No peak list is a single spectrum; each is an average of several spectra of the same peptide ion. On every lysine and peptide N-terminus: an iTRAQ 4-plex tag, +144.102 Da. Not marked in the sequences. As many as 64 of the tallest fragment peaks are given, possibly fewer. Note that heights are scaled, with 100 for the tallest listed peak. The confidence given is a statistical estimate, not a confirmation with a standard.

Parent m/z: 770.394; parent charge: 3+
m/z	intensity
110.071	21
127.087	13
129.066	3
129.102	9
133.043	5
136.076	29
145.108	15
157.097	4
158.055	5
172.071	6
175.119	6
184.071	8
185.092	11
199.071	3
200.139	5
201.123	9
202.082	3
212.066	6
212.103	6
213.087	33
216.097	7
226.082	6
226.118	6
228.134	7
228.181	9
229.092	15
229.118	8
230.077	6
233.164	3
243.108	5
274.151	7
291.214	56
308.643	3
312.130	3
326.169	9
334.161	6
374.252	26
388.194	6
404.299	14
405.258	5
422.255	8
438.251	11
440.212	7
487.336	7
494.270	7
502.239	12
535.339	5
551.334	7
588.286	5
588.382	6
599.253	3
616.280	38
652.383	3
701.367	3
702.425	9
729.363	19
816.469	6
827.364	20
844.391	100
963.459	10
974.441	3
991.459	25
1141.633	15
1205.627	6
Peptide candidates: {"ENNNLDFIPDLNNTIM[Oxidation]K": "99%"}
Calculated monoisotopic mass: 2308.1613 Da; Share of listed intensity explained: 71%
Ion assignments:
y(1) 291.214
y(2) 438.251
y(3) 551.334
y(4) 652.383
y(9) 1205.627
b(1) 274.151
b(2) 388.194
b(3) 502.239
b(4) 616.280
b(5) 729.363
b(6) 844.391
b(7) 991.459
y(2)-CH4SO 374.252
y(3)-CH4SO 487.336
y(4)-CH4SO 588.382
y(5)-CH4SO 702.425
y(6)-CH4SO 816.469
y(9)-CH4SO 1141.633
b(4)-NH3 599.253
b(6)-NH3 827.364
b(7)-NH3 974.441
a(4) 588.286
a(5) 701.367
a(7) 963.459
internal-PD-CO 185.092
internal-NL-CO 200.139
internal-LD-CO 201.123
internal-PD 213.087
internal-NT 216.097
internal-NL 228.134
internal-NN 229.092
internal-LD 229.118
internal-IPD 326.169
internal-PDLN 440.212
cleaved tag 145.108

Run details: The sample was obtained from Plasmodium falciparum. Precursors were fragmented using HCD.